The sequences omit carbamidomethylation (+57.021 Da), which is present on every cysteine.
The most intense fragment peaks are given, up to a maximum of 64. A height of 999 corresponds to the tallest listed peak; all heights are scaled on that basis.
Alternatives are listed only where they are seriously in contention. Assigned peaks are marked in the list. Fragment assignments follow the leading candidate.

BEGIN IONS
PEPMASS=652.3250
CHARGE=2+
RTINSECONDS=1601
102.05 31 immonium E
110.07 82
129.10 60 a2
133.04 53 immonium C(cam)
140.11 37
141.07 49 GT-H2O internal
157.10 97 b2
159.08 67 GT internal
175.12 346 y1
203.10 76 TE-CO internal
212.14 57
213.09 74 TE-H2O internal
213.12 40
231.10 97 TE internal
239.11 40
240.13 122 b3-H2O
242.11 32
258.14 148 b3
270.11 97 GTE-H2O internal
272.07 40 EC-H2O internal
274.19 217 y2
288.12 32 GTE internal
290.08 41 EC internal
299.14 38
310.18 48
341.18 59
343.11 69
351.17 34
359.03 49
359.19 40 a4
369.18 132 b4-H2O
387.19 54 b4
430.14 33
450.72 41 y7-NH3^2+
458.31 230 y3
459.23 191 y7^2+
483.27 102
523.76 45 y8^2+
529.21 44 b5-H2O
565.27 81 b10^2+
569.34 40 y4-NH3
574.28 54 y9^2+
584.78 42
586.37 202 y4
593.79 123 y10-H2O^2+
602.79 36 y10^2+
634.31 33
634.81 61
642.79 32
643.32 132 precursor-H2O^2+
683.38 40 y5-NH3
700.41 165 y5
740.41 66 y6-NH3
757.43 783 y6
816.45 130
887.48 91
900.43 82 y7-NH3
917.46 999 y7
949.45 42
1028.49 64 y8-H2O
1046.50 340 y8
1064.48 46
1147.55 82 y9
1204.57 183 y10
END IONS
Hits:
1) VGTECGNQK(prop)VR (highly likely)
Modified residues: propionylation on K9
Chemical formula: C52H90N18O19S
Error: +0.3 ppm
Share of listed intensity explained: 83%
Backbone bonds with an ion: 10 of 10
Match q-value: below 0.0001
Source protein: Filamin-A (FLNA, P21333)
Neutral mass: 1302.635 Da
Stretches of unproven order: none

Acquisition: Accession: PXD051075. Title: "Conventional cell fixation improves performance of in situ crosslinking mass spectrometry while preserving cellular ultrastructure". Organisms in this study: Escherichia coli and Homo sapiens. Digestion protease: trypsin. Instrument used: Orbitrap Eclipse. Fragmentation used: HCD.